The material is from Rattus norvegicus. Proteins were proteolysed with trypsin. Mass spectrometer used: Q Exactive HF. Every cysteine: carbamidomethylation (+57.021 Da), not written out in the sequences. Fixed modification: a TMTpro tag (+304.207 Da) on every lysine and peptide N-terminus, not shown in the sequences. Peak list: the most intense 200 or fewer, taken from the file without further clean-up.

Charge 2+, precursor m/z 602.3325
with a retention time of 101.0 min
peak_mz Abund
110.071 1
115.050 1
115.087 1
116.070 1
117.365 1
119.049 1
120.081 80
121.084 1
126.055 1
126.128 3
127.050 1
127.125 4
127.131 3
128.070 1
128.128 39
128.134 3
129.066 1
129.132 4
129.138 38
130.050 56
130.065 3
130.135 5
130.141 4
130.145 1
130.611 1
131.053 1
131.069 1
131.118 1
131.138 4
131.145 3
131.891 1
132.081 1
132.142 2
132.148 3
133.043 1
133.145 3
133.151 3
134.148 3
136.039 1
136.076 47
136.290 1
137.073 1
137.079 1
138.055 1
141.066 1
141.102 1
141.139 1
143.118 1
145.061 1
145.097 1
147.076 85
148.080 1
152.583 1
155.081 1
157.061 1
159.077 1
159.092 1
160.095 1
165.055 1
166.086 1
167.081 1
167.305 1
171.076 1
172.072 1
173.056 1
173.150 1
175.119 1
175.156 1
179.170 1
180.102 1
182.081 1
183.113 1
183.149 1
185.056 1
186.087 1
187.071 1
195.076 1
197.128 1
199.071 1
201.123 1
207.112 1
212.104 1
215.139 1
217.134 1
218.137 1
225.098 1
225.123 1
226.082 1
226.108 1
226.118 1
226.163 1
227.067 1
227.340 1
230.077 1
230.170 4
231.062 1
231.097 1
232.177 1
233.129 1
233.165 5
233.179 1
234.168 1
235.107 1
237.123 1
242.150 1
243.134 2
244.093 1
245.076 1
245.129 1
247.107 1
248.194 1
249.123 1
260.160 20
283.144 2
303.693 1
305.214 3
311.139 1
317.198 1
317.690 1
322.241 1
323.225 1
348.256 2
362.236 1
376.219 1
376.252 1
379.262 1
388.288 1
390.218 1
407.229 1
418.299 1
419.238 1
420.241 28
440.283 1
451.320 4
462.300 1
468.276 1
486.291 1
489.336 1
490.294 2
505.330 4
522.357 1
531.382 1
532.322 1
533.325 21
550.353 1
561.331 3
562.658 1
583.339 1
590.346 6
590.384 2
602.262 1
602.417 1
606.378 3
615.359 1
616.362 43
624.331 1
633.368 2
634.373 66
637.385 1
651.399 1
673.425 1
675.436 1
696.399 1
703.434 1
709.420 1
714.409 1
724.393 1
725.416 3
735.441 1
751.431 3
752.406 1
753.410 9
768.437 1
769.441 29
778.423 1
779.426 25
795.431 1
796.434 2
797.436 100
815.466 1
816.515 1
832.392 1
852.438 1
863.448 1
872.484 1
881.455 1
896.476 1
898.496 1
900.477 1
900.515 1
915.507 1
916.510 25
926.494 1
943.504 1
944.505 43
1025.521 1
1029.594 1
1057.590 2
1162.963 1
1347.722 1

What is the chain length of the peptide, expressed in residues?
It has 7 residues.

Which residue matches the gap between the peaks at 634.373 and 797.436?
The two peaks differ by 163.063; this matches tyrosine (Y), residue mass 163.063.

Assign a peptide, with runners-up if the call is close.
DITYFIQ
Chance of being right: 99%

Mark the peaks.
m/z 147.076: y1
m/z 260.160: y2
m/z 407.229: y3
m/z 420.241: b1
m/z 533.325: b2
m/z 634.373: b3
m/z 797.436: b4
m/z 944.505: b5
m/z 1057.590: b6
m/z 129.066: y1-H2O
m/z 242.150: y2-H2O
m/z 243.134: y2-NH3
m/z 616.362: b3-H2O
m/z 779.426: b4-H2O
m/z 926.494: b5-H2O
m/z 505.330: a2
m/z 606.378: a3
m/z 769.441: a4
m/z 916.510: a5
m/z 1029.594: a6
m/z 197.128: int(IT-H2O)
m/z 215.139: int(IT)
m/z 283.144: int(YF-CO)
m/z 311.139: int(YF)
m/z 120.081: F immonium
m/z 136.076: Y immonium
m/z 305.214: tag ion
m/z 126.128: tag reporter
m/z 127.125: tag reporter
m/z 127.131: tag reporter
m/z 128.128: tag reporter
m/z 128.134: tag reporter
m/z 129.132: tag reporter
m/z 129.138: tag reporter
m/z 130.135: tag reporter
m/z 130.141: tag reporter
m/z 130.145: tag reporter
m/z 131.138: tag reporter
m/z 131.145: tag reporter
m/z 132.142: tag reporter
m/z 132.148: tag reporter
m/z 133.145: tag reporter
m/z 133.151: tag reporter
m/z 134.148: tag reporter
m/z 121.084: F immonium isotope
m/z 137.079: Y immonium isotope
m/z 148.080: y1 isotope

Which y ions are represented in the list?
y1, y2 and y3.

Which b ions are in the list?
b1, b2, b3, b4, b5 and b6.